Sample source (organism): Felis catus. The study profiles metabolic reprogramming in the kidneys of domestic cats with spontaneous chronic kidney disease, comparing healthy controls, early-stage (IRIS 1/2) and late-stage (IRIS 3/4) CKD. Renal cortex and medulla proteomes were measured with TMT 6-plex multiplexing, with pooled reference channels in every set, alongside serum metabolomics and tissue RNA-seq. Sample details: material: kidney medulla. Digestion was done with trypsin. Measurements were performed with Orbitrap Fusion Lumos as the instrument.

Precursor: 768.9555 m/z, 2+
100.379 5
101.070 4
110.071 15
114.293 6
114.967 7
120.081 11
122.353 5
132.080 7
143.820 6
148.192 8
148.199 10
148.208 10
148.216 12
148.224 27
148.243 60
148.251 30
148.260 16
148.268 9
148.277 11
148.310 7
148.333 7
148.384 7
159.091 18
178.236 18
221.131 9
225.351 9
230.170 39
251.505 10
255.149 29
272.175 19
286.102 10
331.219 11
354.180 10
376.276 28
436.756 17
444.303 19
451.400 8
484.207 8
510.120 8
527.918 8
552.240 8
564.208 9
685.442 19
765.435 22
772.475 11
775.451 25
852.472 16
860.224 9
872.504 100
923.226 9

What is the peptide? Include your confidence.
[TMT6plex]-TILQSPYEK[TMT6plex]
Posterior probability: 99%

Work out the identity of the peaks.
101.070 is immonium Q, 230.170 is tag ion, 331.219 is b1, 376.276 is y1, 444.303 is b2, 685.442 is b4, 765.435 is y4, 772.475 is b5, 852.472 is y5